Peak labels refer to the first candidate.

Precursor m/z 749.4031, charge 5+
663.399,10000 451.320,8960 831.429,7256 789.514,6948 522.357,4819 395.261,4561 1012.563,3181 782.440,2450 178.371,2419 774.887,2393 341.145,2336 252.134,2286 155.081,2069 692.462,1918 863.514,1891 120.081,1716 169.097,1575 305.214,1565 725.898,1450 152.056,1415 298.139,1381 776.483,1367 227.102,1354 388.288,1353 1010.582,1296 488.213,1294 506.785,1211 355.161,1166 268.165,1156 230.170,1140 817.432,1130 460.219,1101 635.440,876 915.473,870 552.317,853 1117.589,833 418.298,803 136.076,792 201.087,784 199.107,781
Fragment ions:
| m/z | ion |
|---|---|
| 451.320 | y1 |
| 522.357 | y2 |
| 635.440 | y3 |
| 692.462 | y4 |
| 789.514 | y5 |
| 395.261 | y5^2 |
| 774.887 | b10^2 |
| 831.429 | b11^2 |
| 915.473 | b13^2 |
| 1012.563 | b6-H3PO4 |
| 506.785 | b6-H3PO4^2 |
| 725.898 | b10-H3PO4^2 |
| 782.440 | b11-H3PO4^2 |
| 155.081 | int. PG |
| 169.097 | int. PA |
| 199.107 | int. EP-CO |
| 201.087 | int. AE |
| 227.102 | int. EP |
| 268.165 | int. PGL |
| 298.139 | int. AEP |
| 355.161 | int. PAEG |
| 552.317 | int. PPPFL |
| 120.081 | imm(F) |
| 305.214 | intact tag |
Leading candidate: [TMTpro]-WQRPAS[Phospho]PPPFLPATAEAEPAEGLGVPGLAK[TMTpro] [0.90]
PTMs: a TMTpro tag on the N-terminus, phosphorylation on S6 and a TMTpro tag on K30 | Calculated monoisotopic mass: 3741.9781 Da | Precursor error: +0.3 ppm | Matched intensity: 66% | Protein match: Taperin (Tprn, A2AI08) | Location: 452-481 | Species: Mus musculus | Measured neutral mass: 3741.979 Da

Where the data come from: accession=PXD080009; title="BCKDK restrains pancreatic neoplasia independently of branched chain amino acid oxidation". In terms of species, the sample is from Mus musculus. Sample details: material: pancreas tissue; extract: phosphopeptide enrichment (Fe-NTA). Protease for the digest: trypsin. The peptide ions were fragmented by HCD; the mass spectrometer was Orbitrap Fusion Lumos.